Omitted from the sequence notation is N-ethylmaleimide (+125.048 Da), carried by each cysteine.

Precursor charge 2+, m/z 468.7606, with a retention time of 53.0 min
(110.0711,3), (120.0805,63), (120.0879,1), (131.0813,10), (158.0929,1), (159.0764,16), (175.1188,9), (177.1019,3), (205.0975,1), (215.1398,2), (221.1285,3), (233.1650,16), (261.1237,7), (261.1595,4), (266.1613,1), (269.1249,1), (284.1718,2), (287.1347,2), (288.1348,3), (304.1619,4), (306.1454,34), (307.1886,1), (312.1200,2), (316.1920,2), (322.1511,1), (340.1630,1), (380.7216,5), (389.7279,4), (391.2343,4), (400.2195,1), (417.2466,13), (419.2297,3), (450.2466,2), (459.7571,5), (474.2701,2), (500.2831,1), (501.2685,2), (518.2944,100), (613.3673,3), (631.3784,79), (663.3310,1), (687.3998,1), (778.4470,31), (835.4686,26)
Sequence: TGFITLER, probability 0.99
Modified residues: none | Molecular formula: C42H69N11O13 | Monoisotopic mass: 935.5076 Da | Precursor error: -1.0 ppm | Explained intensity: 94% | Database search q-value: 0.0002 | Residues the ladder does not order: none
Ions assigned:
(110.0711,3) "unknown", (120.0805,63) "Imm-F", (120.0879,1) "unknown", (131.0813,10) "a2", (158.0929,1) "y1-NH3", (159.0764,16) "b2", (175.1188,9) "y1", (177.1019,3) "internal GF-CO", (205.0975,1) "internal GF", (215.1398,2) "internal IT", (221.1285,3) "unknown", (233.1650,16) "internal FI-CO", (261.1237,7) "unknown", (261.1595,4) "internal FI", (266.1613,1) "unknown", (269.1249,1) "unknown", (284.1718,2) "unknown", (287.1347,2) "y2-NH3", (288.1348,3) "b3-H2O", (304.1619,4) "y2", (306.1454,34) "b3", (307.1886,1) "y5-H2O²⁺", (312.1200,2) "unknown", (316.1920,2) "y5²⁺", (322.1511,1) "unknown", (340.1630,1) "unknown", (380.7216,5) "y6-H2O²⁺", (389.7279,4) "y6²⁺", (391.2343,4) "a4", (400.2195,1) "y3-NH3", (417.2466,13) "y3", (419.2297,3) "b4", (450.2466,2) "unknown", (459.7571,5) "precursor-H2O²⁺", (474.2701,2) "unknown", (500.2831,1) "y4-H2O", (501.2685,2) "y4-NH3", (518.2944,100) "y4", (613.3673,3) "y5-H2O", (631.3784,79) "y5", (663.3310,1) "unknown", (687.3998,1) "unknown", (778.4470,31) "y6", (835.4686,26) "y7"

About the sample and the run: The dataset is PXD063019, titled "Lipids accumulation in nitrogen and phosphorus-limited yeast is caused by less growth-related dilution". Species listed for the study: Yarrowia lipolytica and Rhodotorula toruloides. The peptides come from proteins digested with trypsin. Fragmentation type: HCD.